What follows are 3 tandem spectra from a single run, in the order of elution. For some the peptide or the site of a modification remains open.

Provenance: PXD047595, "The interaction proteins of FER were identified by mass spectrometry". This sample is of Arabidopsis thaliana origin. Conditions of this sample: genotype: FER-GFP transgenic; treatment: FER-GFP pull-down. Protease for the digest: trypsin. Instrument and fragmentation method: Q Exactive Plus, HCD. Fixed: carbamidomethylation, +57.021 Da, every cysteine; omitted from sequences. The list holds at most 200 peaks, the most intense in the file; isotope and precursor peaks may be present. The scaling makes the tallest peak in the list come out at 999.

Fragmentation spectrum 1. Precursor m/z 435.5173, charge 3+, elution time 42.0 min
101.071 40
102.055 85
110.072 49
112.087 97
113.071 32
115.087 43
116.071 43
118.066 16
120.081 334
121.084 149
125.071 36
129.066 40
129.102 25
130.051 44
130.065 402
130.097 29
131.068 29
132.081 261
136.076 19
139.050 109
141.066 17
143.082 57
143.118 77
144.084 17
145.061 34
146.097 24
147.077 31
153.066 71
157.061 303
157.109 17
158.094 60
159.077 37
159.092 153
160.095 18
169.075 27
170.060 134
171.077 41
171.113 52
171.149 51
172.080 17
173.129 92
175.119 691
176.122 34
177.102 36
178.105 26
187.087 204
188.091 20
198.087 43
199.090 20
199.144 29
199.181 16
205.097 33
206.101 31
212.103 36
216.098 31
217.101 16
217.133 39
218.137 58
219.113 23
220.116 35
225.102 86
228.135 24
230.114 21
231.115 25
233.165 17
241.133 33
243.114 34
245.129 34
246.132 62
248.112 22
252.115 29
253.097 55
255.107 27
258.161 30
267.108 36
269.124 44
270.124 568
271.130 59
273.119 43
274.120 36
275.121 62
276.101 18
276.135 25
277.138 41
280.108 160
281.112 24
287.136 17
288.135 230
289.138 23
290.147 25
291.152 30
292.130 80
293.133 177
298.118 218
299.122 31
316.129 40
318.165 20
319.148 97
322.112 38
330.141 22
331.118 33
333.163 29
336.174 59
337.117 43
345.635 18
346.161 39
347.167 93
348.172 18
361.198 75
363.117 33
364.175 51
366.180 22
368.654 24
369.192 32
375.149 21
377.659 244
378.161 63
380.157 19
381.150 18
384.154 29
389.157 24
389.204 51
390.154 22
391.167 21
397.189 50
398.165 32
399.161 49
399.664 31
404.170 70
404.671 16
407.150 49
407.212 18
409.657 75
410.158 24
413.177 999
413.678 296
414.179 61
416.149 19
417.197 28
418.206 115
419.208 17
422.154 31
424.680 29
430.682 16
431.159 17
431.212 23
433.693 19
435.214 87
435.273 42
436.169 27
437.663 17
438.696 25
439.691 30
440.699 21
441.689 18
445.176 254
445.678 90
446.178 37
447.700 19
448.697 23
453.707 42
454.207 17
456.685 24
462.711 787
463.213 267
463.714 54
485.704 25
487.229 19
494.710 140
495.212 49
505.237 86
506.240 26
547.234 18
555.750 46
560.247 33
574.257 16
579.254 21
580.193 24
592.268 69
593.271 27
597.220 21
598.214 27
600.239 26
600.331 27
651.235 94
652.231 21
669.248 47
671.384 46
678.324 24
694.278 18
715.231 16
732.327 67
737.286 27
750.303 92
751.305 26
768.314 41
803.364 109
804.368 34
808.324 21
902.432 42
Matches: unknown

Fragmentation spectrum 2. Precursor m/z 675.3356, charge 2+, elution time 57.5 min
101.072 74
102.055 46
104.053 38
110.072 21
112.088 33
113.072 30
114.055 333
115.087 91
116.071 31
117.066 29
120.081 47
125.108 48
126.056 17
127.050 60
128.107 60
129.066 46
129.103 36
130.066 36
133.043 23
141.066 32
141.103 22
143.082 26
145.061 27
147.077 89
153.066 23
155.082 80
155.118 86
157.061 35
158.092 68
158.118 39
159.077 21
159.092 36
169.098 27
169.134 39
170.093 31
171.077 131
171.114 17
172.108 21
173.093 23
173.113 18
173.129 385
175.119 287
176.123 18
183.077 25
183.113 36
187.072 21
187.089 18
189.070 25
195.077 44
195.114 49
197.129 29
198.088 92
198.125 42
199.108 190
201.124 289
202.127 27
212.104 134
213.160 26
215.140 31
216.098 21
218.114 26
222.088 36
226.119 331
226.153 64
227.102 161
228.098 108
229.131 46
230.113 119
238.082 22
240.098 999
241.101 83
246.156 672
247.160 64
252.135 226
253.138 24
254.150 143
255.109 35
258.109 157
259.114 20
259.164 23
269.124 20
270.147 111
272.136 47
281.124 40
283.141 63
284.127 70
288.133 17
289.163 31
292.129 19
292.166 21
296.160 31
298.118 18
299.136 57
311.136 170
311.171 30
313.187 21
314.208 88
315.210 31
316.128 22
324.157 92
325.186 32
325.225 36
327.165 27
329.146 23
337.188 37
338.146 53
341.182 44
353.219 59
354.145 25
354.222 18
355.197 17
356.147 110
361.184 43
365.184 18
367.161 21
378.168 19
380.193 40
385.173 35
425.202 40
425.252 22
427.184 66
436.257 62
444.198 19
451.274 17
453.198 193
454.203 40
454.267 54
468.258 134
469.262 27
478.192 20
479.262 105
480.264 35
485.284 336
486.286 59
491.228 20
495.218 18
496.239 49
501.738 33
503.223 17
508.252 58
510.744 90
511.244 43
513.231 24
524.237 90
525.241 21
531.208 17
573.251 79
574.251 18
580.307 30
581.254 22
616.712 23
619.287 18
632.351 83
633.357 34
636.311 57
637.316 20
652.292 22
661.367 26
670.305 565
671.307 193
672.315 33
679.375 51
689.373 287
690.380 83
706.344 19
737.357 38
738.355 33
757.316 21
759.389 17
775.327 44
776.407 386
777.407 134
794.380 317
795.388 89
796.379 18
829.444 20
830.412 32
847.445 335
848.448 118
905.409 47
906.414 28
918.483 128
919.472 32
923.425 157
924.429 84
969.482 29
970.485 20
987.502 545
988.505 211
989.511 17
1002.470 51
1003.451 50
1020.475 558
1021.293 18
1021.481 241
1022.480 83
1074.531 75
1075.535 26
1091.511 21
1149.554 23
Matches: unidentified

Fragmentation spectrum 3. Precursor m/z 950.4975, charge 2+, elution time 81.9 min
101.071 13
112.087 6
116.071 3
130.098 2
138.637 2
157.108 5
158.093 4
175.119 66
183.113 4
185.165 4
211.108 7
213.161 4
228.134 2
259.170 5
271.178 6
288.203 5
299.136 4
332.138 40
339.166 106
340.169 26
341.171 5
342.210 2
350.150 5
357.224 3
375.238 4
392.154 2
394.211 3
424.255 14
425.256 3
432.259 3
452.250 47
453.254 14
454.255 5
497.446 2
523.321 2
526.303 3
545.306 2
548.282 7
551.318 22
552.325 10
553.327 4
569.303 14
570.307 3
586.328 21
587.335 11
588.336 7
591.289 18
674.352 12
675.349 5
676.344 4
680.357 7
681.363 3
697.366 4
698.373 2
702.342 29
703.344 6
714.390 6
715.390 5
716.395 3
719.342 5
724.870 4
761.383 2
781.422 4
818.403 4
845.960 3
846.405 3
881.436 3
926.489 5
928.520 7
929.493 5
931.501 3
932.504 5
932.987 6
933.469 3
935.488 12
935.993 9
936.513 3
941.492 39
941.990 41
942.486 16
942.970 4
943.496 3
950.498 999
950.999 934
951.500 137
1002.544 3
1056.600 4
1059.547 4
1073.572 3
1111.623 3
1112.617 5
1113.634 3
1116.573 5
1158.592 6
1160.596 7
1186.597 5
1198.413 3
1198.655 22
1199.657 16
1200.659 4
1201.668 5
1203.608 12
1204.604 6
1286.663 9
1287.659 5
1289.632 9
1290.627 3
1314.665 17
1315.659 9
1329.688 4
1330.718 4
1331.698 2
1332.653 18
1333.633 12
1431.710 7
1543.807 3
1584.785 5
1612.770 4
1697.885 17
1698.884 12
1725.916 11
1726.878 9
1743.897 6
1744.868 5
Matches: no peptide assigned